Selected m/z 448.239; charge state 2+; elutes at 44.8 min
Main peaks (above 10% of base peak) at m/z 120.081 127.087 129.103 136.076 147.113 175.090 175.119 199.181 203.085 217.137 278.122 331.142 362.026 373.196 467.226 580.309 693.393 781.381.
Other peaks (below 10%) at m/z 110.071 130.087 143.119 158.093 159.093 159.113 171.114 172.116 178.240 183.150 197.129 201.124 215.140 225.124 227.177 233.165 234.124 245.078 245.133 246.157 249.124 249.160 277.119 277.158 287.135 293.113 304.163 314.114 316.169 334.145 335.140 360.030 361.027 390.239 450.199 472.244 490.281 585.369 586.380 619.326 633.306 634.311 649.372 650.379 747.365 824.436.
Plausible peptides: {"AMLLYER": "99%"}
Intensity explained: 54%
Bond coverage: 6 of 6
Measured neutral mass: 894.463 Da
Order taken from the database: none
Fragment annotation:
Y immonium: 136.076
y1-17: 158.093
a2: 175.090
y1: 175.119
int. LL-28: 199.181
b2: 203.085
int. ML-28: 217.137
int. LL: 227.177
int. ML: 245.133
y2-17: 287.135
int. YE: 293.113
y2: 304.163
b3: 316.169
int. LLY: 390.239
y3-17: 450.199
y3: 467.226
y4: 580.309
y5: 693.393
y6: 824.436

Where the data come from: Sampled organism(s): Moorella thermoacetica ATCC 39073. Recorded for this sample: strain: ATCC 39073. The peptides come from proteins digested with trypsin. Data were collected with HCD fragmentation on Orbitrap Fusion Lumos.